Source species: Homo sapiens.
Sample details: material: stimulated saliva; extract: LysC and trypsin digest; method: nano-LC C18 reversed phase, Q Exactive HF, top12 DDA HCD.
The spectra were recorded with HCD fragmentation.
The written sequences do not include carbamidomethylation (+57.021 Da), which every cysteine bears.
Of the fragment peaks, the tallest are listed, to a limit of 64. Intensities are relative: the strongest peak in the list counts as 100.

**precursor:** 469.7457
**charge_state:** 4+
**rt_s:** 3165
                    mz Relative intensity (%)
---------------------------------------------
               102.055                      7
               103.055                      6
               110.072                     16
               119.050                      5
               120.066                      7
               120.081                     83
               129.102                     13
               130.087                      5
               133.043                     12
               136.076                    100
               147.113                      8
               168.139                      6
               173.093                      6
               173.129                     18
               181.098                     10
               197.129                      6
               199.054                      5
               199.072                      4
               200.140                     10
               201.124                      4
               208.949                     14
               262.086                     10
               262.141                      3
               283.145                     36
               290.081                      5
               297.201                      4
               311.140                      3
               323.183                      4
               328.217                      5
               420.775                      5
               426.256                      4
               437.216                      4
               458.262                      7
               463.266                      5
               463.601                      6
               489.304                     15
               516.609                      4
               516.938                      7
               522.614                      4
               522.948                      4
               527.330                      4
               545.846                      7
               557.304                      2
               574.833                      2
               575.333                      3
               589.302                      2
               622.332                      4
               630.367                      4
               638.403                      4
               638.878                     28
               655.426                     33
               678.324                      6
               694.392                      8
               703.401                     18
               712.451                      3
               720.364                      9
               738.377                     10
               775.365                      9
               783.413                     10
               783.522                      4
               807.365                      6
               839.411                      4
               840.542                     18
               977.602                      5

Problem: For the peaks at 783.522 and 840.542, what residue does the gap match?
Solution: A gap of 57.020 fits glycine (G), residue mass 57.021.

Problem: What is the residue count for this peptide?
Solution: Peptide length = 16 residues.

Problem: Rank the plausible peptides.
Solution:
  FYCEGELHGKPVRGVK 0.99

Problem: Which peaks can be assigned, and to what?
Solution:
y1 147.113
y6 655.426
y6^2+ 328.217
y7 783.522
y8 840.542
y8^2+ 420.775
y9 977.602
y9^2+ 489.304
y10^2+ 545.846
y12^2+ 638.878
y12^3+ 426.256
y13^2+ 703.401
y14^2+ 783.413
y14^3+ 522.614
b2 311.140
y1-H2O 129.102
y1-NH3 130.087
y6-NH3 638.403
y12-NH3^2+ 630.367
y13-H2O^2+ 694.392
a2 283.145
int PV 197.129
int CE-CO 262.086
int CE 290.081
int HGK 323.183
int GELH 437.216
imm(E) 102.055
imm(H) 110.072
imm(F) 120.081
imm(C(cam)) 133.043
imm(Y) 136.076
y14^3+ isotope 522.948

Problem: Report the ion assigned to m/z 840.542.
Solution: You are looking at y8 at m/z 840.542, which corresponds to the last 8 residues (GKPVRGVK), charge 1+.

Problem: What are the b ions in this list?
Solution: b2.

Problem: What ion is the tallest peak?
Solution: m/z 136.076 is imm(Y): the immonium ion of tyrosine.

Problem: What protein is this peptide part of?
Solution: Lipocalin-1 (LCN1, P31025), residues 117 to 132.